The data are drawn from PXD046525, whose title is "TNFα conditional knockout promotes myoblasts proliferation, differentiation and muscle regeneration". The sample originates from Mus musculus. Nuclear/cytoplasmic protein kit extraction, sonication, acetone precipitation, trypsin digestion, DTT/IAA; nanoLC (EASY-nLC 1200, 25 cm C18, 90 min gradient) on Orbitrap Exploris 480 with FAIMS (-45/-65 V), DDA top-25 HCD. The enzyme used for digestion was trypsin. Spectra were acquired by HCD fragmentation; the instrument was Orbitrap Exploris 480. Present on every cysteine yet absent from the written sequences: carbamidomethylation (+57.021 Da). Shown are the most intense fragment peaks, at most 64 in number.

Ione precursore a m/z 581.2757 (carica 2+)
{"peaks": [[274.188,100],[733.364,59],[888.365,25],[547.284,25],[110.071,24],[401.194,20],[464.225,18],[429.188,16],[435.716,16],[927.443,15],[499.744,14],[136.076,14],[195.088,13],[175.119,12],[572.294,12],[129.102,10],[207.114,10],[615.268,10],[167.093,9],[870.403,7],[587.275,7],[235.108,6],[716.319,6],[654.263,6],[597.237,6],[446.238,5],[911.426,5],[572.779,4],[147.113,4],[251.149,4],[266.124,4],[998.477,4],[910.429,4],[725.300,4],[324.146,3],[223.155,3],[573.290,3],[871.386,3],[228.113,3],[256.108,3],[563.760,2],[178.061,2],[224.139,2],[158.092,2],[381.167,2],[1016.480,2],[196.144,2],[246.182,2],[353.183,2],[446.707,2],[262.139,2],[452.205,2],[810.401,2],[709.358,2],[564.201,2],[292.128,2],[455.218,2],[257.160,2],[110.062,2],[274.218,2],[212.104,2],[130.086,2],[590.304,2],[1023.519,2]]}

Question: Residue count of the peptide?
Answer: Its length is 10 residues.

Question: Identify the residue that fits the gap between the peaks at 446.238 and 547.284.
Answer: The match is threonine (T): gap 101.046, residue mass 101.048.

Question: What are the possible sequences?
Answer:
#1 YAGHWTGDVR 99%

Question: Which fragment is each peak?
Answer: 274.188 [y2]; 733.364 [y6]; 888.365 [b8]; 547.284 [y5]; 110.071 [immonium H]; 401.194 [a4]; 464.225 [y8 2+]; 429.188 [b4]; 435.716 [y7 2+]; 927.443 [y8]; 499.744 [y9 2+]; 136.076 [immonium Y]; 195.088 [GH internal]; 175.119 [y1]; 207.114 [a2]; 615.268 [b5]; 167.093 [GH-CO internal]; 587.275 [a5]; 235.108 [b2]; 716.319 [b6]; 446.238 [y4]; 266.124 [AGH internal]; 998.477 [y9]; 324.146 [HW internal]; 158.092 [y1-NH3]; 381.167 [GHW internal]; 452.205 [AGHW internal]; 292.128 [b3]; 455.218 [y8-H2O 2+]; 257.160 [y2-NH3]